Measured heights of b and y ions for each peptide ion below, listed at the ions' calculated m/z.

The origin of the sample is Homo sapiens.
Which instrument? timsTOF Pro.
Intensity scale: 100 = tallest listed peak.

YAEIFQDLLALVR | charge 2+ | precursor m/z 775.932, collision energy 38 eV
235.11	70	b2
364.15	96	b3
387.27	69	y3
458.31	21	y4
477.23	61	b4
571.39	56	y5
624.30	75	b5
684.48	55	y6
799.50	21	y7
867.39	46	b7
927.56	100	y8
1074.63	67	y9
1164.59	26	b10
1187.71	22	y10
1316.76	51	y11

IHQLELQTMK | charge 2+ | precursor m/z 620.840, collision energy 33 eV
251.15	85	b2
379.20	72	y3
379.21	86	b3
507.26	66	y4
620.34	51	y5
621.34	98	b5
734.42	66	b6
749.39	54	y6
862.47	100	y7
862.48	80	b7
963.53	64	b8
990.53	93	y8

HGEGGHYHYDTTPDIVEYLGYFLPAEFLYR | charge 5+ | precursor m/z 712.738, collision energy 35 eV
338.18	45	y2
364.19	54	y5^2+
448.24	89	y7^2+
451.27	62	y3
598.33	83	y4
678.27	97	b12^2+
727.38	51	y5
738.30	79	b7
784.31	100	b14^2+
798.41	77	y6
840.86	90	b15^2+
875.35	28	b8
890.39	66	b16^2+
895.47	97	y7
954.91	93	b17^2+
1008.55	65	y8
1036.44	83	b18^2+
1155.62	9	y9
1355.54	28	b12

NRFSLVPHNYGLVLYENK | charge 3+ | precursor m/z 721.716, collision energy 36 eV
383.21	59	y6^2+
439.75	52	y7^2+
468.26	45	y8^2+
533.28	66	b9^2+
643.33	86	b11^2+
666.35	45	y5
675.35	71	y11^2+
765.41	93	y6
878.50	65	y7
935.52	100	y8
951.52	84	b8
1065.56	27	b9
1285.64	39	b11

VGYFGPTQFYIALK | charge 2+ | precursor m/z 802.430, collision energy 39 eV
320.16	76	b3
331.23	100	y3
524.25	81	b5
754.45	70	y6
882.51	58	y7
1080.61	45	y9
1284.70	16	y11

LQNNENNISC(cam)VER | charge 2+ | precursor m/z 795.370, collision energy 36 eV
242.15	61	b2
304.16	94	y2
403.23	65	y3
470.24	19	b4
563.26	49	y4
599.28	70	b5
650.29	100	y5
713.32	46	b6
763.38	75	y6
827.36	68	b7
877.42	35	y7
940.45	42	b8
991.46	66	y8
1120.51	65	y9
1234.55	37	y10
1348.59	41	y11

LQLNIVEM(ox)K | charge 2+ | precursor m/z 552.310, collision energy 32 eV
242.15	51	b2
423.19	27	y3
522.26	100	y4
582.36	38	b5
635.34	25	y5
749.39	70	y6
862.47	38	y7
990.53	19	y8

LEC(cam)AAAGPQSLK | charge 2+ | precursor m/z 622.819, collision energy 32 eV
243.13	83	b2
572.34	59	y5
616.28	32	b6
629.36	46	y6
700.40	48	y7
771.44	100	y8
842.47	42	y9
985.44	62	b10
1002.50	66	y10

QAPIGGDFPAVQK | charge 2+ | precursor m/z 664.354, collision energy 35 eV
374.24	39	y3
542.33	100	y5
689.40	37	y6
861.45	36	y8
918.47	73	y9
1031.55	25	y10
1128.60	23	y11
1199.64	54	y12

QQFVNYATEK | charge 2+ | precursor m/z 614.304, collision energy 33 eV
377.20	100	y3
448.24	46	y4
611.30	62	y5
725.35	30	y6
824.41	28	y7
952.45	52	b8
971.48	29	y8
1099.54	25	y9

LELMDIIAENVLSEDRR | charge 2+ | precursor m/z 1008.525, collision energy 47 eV
331.22	100	y2
446.25	82	y3
602.29	45	b5
662.32	51	y5
715.37	49	b6
988.52	64	y8
1241.64	42	b11
1301.68	34	y11
1660.83	28	y14

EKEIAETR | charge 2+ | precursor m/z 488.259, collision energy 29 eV
276.17	57	y2
387.19	40	b3
405.21	39	y3
476.25	53	y4
589.33	28	y5
700.35	26	b6
718.37	100	y6

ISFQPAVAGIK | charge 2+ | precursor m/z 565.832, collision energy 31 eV
388.26	46	y4
487.32	14	y5
558.36	25	y6
655.41	100	y7
743.41	16	b7
783.47	22	y8
871.47	41	b9
930.54	31	y9
1017.57	29	y10

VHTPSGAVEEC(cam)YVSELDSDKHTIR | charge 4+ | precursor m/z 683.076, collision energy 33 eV
338.18	73	b3
389.25	88	y3
435.24	61	b4
486.25	27	y8^2+
522.27	24	b5
526.31	53	y4
579.29	73	b6
607.31	72	y10^2+
650.33	66	b7
650.83	60	y11^2+
654.40	92	y5
700.36	47	y12^2+
749.39	100	b8
758.84	70	b14^2+
769.43	70	y6
781.89	29	y13^2+
823.36	61	b15^2+
861.91	87	y14^2+
878.44	49	b9
926.43	64	y15^2+
971.49	54	y8
990.95	61	y16^2+
1007.48	38	b10
1084.57	83	y9
1104.52	55	y19^2+
1167.51	21	b11
1213.62	37	y10
1300.65	43	y11